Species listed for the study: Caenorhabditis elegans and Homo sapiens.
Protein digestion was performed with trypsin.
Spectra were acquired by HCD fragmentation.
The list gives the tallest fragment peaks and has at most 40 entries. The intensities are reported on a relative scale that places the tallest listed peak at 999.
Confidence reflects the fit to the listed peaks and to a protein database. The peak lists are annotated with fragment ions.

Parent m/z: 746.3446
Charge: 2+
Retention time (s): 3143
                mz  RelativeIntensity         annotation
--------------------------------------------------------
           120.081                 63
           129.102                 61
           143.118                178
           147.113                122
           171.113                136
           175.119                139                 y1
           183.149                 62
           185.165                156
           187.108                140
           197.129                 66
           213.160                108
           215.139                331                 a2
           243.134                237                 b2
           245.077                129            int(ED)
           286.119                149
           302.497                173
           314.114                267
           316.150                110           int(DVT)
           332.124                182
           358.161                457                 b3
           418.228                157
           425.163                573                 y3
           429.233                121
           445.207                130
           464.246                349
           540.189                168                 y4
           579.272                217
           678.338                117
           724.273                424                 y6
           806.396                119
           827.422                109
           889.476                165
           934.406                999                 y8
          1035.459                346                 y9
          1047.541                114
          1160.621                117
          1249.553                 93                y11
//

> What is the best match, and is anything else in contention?
IEDVTPIPSDC(+45.99)TR
Reliability: 99%